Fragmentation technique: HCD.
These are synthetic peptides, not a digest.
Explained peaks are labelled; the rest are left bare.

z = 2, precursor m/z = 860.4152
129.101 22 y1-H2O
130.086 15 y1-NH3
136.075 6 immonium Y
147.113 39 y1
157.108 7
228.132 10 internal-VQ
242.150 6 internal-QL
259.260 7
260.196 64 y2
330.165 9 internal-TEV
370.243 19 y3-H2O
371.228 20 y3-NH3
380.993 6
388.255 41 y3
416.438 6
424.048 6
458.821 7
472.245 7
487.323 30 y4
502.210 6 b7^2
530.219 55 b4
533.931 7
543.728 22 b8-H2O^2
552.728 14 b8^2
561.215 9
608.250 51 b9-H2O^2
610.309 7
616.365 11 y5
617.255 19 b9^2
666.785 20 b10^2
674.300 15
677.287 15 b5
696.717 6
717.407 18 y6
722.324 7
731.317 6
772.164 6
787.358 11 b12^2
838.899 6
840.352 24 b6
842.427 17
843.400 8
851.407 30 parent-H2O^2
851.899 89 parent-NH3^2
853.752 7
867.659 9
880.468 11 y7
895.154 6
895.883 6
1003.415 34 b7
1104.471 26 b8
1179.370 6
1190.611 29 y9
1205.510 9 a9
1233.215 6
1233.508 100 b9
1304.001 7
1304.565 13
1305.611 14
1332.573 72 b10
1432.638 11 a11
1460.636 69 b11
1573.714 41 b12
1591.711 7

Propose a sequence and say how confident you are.
REEDFYYTEVQLK (0.99)

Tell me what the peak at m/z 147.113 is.
The m/z 147.113 peak is y1, meaning the last residue (K), charge 1+.

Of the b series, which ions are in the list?
b4, b5, b6, b7, b8, b9, b10, b11 and b12.